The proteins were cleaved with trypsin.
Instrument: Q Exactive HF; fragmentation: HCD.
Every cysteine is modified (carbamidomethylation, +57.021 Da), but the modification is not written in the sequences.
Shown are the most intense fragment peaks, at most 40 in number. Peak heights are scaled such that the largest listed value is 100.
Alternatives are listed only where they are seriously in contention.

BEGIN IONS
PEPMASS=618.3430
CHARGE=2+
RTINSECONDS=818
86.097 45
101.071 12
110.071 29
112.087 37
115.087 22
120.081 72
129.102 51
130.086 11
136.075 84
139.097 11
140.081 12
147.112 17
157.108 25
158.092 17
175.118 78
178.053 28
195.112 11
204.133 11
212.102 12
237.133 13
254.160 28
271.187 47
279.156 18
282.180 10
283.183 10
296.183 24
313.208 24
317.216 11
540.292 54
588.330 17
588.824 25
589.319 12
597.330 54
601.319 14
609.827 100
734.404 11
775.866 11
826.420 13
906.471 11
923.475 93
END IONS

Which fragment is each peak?
175.118 = y1; 826.420 = y6; 923.475 = y7; 540.292 = y8²⁺; 313.208 = b2; 254.160 = b4²⁺; 157.108 = y1-H2O; 158.092 = y1-NH3; 296.183 = b2-NH3; 734.404 = b6-NH3; 609.827 = p-NH3²⁺; 195.112 = internal PP; 112.087 = immonium R-NH3; 120.081 = immonium F; 136.075 = immonium Y

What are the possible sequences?
RRPPPFFYR
Confidence in the match: 99%

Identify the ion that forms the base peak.
The peak at m/z 609.827 is p-NH3²⁺: the whole peptide after loss of ammonia.

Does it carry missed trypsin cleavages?
missed=1; after R1.

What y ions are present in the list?
y1, y6, y7 and y8.